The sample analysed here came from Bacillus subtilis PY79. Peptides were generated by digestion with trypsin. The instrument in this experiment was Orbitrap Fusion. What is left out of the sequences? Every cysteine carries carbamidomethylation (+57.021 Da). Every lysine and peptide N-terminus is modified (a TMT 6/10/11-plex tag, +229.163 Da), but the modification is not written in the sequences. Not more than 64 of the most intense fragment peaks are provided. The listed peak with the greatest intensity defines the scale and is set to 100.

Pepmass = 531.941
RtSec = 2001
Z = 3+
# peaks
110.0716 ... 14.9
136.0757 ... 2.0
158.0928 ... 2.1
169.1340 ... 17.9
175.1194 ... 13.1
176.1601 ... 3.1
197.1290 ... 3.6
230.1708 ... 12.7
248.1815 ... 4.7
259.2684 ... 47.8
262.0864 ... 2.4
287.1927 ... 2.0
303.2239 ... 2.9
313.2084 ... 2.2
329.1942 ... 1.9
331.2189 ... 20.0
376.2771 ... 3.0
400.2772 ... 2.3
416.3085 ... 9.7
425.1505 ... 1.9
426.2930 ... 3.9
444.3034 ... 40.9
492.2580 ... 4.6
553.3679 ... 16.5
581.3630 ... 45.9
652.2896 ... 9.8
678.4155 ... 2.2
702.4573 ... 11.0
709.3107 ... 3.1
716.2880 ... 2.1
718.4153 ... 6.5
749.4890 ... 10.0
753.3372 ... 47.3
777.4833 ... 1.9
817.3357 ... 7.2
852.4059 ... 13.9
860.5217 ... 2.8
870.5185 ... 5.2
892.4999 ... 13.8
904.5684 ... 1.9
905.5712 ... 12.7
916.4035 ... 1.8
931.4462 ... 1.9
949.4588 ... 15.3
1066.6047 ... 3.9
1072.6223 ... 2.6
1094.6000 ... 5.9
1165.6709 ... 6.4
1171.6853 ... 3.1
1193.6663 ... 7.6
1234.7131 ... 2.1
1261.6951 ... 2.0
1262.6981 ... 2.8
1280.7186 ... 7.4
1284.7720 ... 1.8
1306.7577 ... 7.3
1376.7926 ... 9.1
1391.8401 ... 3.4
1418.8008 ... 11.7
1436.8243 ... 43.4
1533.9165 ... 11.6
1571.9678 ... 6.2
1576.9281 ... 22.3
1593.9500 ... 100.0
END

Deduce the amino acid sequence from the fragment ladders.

Converting the precursor at m/z 531.941 (3+) to neutral mass gives 1592.801 Da.

We read the y series from the C-terminus, starting from water plus a proton (19.018):
y1 175.1194: +156.1016 = R
y? 716.2880: +541.1686 = residues not identified by this step
y? 817.3357: +101.0477 = T
y? 916.4035: +99.0678 = V
Whole peptide (MH+) minus the last y ion: 677.40 = residues not identified by this step

b series (read from the N-terminus; start 1.007, a proton):
b1 331.2189: +330.2116 = T with the terminal +229.16
b2 444.3034: +113.0845 = L/I
b3 581.3630: +137.0596 = H
b4 678.4155: +97.0525 = P
b5 777.4833: +99.0678 = V

Reading, N- to C-terminus: TLHPVT<gap 541.1686>R (unresolved stretches are given as masses). L = Leu or Ile.

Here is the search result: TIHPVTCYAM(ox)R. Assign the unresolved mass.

- C(cam)YAM(ox): calculated 541.166, observed 541.1686
Whole peptide: calculated 1592.801 Da, measured 1592.801.

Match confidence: 99%
Labelled peaks:
110.0716 imm(H)
136.0757 imm(Y)
158.0928 y1-NH3
175.1194 y1
230.1708 cleaved tag
303.2239 a1
329.1942 y3-CH4SO
331.2189 b1
416.3085 a2
425.1505 internal TCY
426.2930 b2-H2O
444.3034 b2
492.2580 y4-CH4SO
553.3679 a3
581.3630 b3
652.2896 y5-CH4SO
678.4155 b4
716.2880 y5
749.4890 a5
753.3372 y6-CH4SO
777.4833 b5
817.3357 y6
852.4059 y7-CH4SO
860.5217 b6-H2O
916.4035 y7
949.4588 y8-CH4SO